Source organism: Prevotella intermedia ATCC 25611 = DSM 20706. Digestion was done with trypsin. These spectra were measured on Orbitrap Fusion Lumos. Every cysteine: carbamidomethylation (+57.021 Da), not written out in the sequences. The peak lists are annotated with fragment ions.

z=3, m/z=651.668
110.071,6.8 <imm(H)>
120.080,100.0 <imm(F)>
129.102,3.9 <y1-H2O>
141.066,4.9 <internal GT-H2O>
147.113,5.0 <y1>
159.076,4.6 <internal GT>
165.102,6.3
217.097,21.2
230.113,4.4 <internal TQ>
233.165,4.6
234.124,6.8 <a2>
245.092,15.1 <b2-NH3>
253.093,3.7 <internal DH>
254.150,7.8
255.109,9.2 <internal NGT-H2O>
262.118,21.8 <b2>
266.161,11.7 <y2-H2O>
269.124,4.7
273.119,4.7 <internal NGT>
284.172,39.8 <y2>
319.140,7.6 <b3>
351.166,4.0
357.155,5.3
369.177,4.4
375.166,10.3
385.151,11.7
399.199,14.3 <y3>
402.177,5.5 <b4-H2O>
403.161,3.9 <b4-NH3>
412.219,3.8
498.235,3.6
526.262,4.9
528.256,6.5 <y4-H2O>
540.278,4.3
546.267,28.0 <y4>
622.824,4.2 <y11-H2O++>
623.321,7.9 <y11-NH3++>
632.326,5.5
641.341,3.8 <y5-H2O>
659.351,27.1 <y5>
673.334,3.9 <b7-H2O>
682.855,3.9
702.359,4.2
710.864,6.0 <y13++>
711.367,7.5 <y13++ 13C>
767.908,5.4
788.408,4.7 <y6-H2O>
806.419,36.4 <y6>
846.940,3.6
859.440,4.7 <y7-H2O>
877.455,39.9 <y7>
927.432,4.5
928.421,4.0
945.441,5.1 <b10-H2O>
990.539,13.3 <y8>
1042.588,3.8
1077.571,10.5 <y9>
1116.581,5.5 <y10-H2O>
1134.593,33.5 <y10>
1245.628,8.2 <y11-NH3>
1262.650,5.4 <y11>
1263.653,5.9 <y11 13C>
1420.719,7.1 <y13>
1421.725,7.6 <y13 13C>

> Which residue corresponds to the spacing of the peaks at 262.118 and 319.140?
The peaks are 57.022 apart, matching glycine (G) with residue mass 57.021.

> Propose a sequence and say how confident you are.
FNGTLGTQGSLAFLFDHK [99%]